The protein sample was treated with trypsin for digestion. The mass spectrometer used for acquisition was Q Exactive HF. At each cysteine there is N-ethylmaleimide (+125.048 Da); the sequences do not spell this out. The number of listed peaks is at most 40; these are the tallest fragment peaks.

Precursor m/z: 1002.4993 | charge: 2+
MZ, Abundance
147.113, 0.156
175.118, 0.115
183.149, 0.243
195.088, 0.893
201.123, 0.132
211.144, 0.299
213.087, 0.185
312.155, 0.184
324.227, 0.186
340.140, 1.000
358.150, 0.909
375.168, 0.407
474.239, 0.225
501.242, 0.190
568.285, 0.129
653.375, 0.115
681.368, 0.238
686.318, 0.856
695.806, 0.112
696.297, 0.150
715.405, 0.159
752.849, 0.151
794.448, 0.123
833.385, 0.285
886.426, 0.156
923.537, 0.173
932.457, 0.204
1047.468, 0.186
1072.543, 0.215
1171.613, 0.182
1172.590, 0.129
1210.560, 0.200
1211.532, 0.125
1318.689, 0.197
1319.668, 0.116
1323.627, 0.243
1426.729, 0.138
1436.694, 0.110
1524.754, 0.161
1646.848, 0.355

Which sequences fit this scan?
- HGYPLILYDVFPDVCK [0.99]

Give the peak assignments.
147.113 [y1]; 375.168 [y2]; 474.239 [y3]; 686.318 [y5]; 833.385 [y6]; 932.457 [y7]; 1047.468 [y8]; 1210.560 [y9]; 1323.627 [y10]; 1436.694 [y11]; 1646.848 [y13]; 195.088 [b2]; 358.150 [b3]; 568.285 [b5]; 681.368 [b6]; 794.448 [b7]; 1072.543 [b9]; 1171.613 [b10]; 1318.689 [b11]; 340.140 [b3-H2O]; 653.375 [a6]; 183.149 [internal PL-CO]; 211.144 [internal PL]; 213.087 [internal PD]; 312.155 [internal PDV]; 324.227 [internal PLI]; 715.405 [internal PLILYD]